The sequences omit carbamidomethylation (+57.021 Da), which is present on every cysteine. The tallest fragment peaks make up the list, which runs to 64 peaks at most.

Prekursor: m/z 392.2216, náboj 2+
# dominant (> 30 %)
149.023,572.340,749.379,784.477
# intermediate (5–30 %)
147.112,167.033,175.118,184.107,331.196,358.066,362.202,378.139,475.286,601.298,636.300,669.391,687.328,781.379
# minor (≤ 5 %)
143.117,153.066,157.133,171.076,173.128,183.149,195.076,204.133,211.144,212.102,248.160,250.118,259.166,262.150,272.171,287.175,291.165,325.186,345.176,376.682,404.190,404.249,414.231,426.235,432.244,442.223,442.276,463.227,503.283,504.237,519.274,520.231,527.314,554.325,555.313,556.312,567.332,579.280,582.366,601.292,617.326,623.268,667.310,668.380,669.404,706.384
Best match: NPPINTK
Confidence in the match: secure, 99%
Other candidates: nothing close
Calculated mass: 782.4287 Da
Intensity explained: 27%
Species: Homo sapiens
Neutral mass: 782.429 Da
Annotation: 147.112 y1; 248.160 y2; 362.202 y3; 475.286 y4; 572.340 y5; 669.391 y6; 212.102 b2; 345.176 y3-NH3; 554.325 y5-H2O; 555.313 y5-NH3; 195.076 b2-NH3; 184.107 a2; 325.186 internal-PIN; 426.235 internal-PINT

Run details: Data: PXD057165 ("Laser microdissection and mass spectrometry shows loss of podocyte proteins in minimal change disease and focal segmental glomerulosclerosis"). Taxon: Homo sapiens. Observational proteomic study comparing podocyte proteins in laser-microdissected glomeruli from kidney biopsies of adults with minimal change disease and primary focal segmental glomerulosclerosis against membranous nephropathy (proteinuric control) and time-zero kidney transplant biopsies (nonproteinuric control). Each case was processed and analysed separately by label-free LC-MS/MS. Recorded for this sample: material: kidney glomeruli (laser-microdissected, FFPE biopsy); clinical group: membranous nephropathy. Digestion of the proteins employed trypsin. Instrument | Q Exactive.